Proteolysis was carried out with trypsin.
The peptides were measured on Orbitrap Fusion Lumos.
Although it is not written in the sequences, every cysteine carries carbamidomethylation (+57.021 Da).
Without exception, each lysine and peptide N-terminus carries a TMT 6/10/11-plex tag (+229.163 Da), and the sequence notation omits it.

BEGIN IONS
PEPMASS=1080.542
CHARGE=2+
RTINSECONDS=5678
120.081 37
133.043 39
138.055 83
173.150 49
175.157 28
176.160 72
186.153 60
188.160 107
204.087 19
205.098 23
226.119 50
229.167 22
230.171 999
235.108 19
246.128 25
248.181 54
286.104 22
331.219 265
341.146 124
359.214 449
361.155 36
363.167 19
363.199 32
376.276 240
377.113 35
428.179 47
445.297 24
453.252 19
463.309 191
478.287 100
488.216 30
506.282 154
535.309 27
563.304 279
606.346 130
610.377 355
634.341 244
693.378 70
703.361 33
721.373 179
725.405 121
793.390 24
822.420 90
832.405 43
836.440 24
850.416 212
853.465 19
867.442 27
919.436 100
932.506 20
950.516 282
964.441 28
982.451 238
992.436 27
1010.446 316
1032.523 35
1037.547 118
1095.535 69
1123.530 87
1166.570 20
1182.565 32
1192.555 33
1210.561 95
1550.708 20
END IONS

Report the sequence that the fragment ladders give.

Precursor neutral mass is 2159.069 Da (m/z 1080.542, charge state 2+).

y series | from C-terminus | start H2O + H+ (19.018):
y1 376.276: +357.258 = K(+229.16)
y2 463.309: +87.033 = S
y3 610.377: +147.068 = F
y4 725.405: +115.028 = D
y5 853.465: +128.060 = Q
y6 950.516: +97.051 = P
y7 1037.547: +87.031 = S
How far from the last y ion to MH+? 1122.53 = an unresolved gap

From the N-terminus, the b series, with one proton (1.007) as its origin:
b1 359.214: +358.207 = E with the terminal +229.16
b2 506.282: +147.068 = F
b3 563.304: +57.022 = G
b4 634.341: +71.037 = A
b5 721.373: +87.032 = S
b6 850.416: +129.043 = E
b7 1010.446: +160.030 = C(+57.02)
b8 1123.530: +113.084 = L/I
b9 1210.561: +87.031 = S
b 1550.708: +340.147 = an unresolved gap
Subtracting water and the last b ion from MH+: 591.36 = an unresolved gap

EFGASECISPQDFSK is the matched peptide, and its calculated mass is 2159.061 Da. Telling L from I takes more than these masses.

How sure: secure
Annotation: immonium F (120.08) | immonium C(cam) (133.04) | int. FG (205.10) | int. PQ (226.12) | tag ion (230.17) | int. FS (235.11) | a1 (331.22) | int. PQD (341.15) | b1 (359.21) | int. CIS (361.16) | int. FGAS (363.17) | y1 (376.28) | int. SEC (377.11) | int. SPQD (428.18) | y2-H2O (445.30) | y2 (463.31) | a2 (478.29) | int. PQDF (488.22) | b2 (506.28) | a3 (535.31) | b3 (563.30) | a4 (606.35) | y3 (610.38) | b4 (634.34) | a5 (693.38) | b5-H2O (703.36) | b5 (721.37) | y4 (725.41) | a6 (822.42) | b6-H2O (832.41) | y5-NH3 (836.44) | b6 (850.42) | y5 (853.47) | y6-H2O (932.51) | y6 (950.52) | a7 (982.45) | b7-H2O (992.44) | b7 (1010.45) | y7 (1037.55) | a8 (1095.54) | b8 (1123.53) | a9 (1182.57) | b9-H2O (1192.56) | b9 (1210.56) | b12 (1550.71)